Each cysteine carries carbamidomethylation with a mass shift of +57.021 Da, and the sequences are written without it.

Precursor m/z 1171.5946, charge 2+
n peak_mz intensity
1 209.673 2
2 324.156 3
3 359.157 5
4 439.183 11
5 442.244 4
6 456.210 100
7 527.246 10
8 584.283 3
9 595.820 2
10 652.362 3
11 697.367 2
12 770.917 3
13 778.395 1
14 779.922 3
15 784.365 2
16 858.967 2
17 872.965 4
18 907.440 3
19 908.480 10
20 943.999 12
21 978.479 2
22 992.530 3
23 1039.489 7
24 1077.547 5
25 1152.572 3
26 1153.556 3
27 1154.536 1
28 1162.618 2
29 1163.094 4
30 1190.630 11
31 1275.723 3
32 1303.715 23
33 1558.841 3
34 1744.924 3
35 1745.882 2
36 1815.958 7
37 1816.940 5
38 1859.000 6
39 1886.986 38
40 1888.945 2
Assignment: RAVDAQHEAVILPSAWAAPPEN
Certainty: 0.99
Alternatives: n/a
Molecular formula: C104H160N30O32 | Monoisotopic mass: 2341.1815 Da | Share of listed intensity explained: 94% | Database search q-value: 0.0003 | Specificity: one end was not made by the enzyme
Fragment assignments: 324.16 internal-PPE, 359.16 y3, 439.18 y4-NH3, 442.24 b4, 456.21 y4, 527.25 y5, 584.28 internal-PSAWAA, 595.82 b11^2+, 652.36 b12^2+, 770.92 b15-H2O^2+, 778.40 b7, 779.92 b15^2+, 784.37 y7, 872.97 b16^2+, 907.44 b8, 908.48 b17^2+, 944.00 b18^2+, 978.48 b9, 992.53 b19^2+, 1039.49 y10, 1077.55 b10, 1152.57 y11, 1163.09 precursor-NH3^2+, 1190.63 b11, 1275.72 a12, 1303.72 b12, 1558.84 b15, 1744.92 b16, 1815.96 b17, 1859.00 a18, 1886.99 b18

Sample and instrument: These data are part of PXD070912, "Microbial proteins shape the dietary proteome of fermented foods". The sample: material: tempeh; extract: SDS lysate, S-Trap tryptic peptides. The sample was digested using trypsin. Fragmentation was carried out by HCD, with Orbitrap Exploris 480 as the instrument.